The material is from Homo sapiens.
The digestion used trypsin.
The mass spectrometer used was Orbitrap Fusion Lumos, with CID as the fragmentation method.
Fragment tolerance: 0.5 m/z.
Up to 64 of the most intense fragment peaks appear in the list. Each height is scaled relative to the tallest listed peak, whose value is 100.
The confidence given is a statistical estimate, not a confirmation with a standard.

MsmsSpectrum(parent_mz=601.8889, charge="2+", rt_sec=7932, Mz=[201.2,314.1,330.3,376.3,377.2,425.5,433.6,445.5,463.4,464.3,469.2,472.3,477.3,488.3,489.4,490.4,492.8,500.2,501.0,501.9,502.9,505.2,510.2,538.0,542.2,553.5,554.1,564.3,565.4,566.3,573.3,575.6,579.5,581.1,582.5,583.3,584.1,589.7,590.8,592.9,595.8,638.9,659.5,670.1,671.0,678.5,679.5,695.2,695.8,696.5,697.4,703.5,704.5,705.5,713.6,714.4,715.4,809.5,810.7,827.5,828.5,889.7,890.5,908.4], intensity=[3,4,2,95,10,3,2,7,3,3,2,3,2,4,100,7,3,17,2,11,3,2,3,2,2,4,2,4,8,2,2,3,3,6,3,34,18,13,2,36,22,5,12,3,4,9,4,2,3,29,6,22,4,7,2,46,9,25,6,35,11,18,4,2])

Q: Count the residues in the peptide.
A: The peptide is 8 residues long.

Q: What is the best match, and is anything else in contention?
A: SLIWTLLK[+229.1629], 95%

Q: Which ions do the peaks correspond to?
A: y(2) 489.4, y(1) 376.3, b(6) 714.4, prec-H2O++ 592.9, b(7) 827.5, b(5)-H2O 583.3, b(6)-H2O 696.5, b(7)-H2O 809.5, y(4) 703.5, y(5) 889.7, b(4) 500.2, y(6)++ 501.9, b(7) iso1 828.5, y(1) iso1 377.2, b(6) iso1 715.4, y(2) iso1 490.4, b(6)-H2O iso1 697.4, b(7)-H2O iso1 810.7, b(3) 314.1, y(5) iso1 890.5, y(4) iso1 704.5, b(2) 201.2, a(5) 573.3, b(4) iso1 501.0